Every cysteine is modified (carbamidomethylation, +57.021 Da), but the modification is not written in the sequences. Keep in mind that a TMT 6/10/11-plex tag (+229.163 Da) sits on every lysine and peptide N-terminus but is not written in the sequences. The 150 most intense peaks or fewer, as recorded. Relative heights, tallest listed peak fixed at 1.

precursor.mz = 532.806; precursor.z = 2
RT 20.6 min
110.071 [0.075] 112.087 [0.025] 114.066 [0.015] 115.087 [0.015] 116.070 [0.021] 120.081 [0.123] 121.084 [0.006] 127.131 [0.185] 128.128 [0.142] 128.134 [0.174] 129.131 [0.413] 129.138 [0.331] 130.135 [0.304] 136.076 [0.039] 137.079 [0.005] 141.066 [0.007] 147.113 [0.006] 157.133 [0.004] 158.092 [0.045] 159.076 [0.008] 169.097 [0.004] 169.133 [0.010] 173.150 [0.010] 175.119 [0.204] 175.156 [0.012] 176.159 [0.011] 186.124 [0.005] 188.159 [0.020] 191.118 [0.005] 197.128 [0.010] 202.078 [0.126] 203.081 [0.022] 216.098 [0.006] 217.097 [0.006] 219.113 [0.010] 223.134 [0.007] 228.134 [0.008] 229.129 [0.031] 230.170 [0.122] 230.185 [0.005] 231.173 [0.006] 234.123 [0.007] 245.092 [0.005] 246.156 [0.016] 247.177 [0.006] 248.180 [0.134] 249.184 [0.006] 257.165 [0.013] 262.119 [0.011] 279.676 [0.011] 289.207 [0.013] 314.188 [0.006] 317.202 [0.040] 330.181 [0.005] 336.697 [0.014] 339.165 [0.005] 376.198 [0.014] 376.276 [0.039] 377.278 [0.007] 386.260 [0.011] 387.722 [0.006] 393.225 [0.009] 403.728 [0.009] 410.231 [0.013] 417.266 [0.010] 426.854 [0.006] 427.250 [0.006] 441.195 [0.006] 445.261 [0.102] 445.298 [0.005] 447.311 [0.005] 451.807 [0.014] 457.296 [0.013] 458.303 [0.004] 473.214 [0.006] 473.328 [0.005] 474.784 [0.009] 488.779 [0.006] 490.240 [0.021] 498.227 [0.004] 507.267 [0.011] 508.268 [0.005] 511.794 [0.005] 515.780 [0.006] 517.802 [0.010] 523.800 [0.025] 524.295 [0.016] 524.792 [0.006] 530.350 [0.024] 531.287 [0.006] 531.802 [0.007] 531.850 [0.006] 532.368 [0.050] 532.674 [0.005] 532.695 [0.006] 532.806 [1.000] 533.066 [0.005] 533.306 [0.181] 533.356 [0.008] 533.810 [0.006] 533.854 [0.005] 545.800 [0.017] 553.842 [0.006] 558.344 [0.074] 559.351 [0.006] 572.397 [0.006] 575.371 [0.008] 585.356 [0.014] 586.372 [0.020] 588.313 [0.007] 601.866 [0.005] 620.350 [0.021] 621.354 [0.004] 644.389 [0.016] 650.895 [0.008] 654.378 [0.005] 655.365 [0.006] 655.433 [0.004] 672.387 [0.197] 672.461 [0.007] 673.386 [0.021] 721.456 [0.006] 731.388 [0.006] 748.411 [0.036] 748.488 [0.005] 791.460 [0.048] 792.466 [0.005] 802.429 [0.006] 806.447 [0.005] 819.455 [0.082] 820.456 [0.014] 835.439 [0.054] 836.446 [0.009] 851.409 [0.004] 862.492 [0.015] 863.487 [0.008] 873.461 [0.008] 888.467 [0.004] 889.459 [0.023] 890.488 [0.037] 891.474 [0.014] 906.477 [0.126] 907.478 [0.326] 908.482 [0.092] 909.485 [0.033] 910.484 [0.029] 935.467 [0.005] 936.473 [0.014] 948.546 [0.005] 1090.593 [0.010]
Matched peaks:
ion	m/z
y1 +R	175.12
y2 +A	246.16
y3 +F	393.23
y4 +N	507.27
y5 +L	620.35
y6 +Q	748.41
b1 +S	317.20
b2 +Q	445.26
b3 +L	558.34
b4 +N	672.39
b5 +F	819.46
b6 +A	890.49
y1-NH3	158.09
y2-NH3	229.13
y3-NH3	376.20
y4-NH3	490.24
y6-NH3	731.39
b2-H2O	427.25
b4-H2O	654.38
b4-NH3	655.37
b5-NH3	802.43
b6-NH3	873.46
a1	289.21
a2	417.27
a3	530.35
a4	644.39
a5	791.46
a6	862.49
p-H2O^2	523.80
p-NH3^2	524.30
p^2	532.81
internal FA-CO	191.12
internal FA	219.11
internal LN	228.13
internal NF-CO	234.12
internal NF	262.12
imm R-NH3	112.09
imm F	120.08
intact tag	230.17
tag reporter	127.13
tag reporter	128.13
tag reporter	128.13
tag reporter	129.13
tag reporter	129.14
tag reporter	130.14
imm F M+1	121.08
intact tag M+1	231.17
y4 M+1	508.27
p-NH3^2 M+1	524.79
p^2 M+1	533.31
p^2 M+2	533.81
b3 M+1	559.35
y5 M+1	621.35
b4 M+1	673.39
a5 M+1	792.47
b5 M+1	820.46
Match: SQLNFAR
Reliability: 99%
Other contenders: none
Mods: only the fixed ones | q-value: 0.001

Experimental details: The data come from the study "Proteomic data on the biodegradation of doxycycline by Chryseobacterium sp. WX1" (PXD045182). In terms of species, the sample is from Chryseobacterium sp. P567. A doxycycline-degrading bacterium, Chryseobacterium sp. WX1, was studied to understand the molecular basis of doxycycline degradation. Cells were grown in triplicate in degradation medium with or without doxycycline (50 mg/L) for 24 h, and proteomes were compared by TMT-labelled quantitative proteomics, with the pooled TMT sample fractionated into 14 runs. Digested with trypsin. Instrument: Orbitrap Exploris 480 (fragmentation by HCD).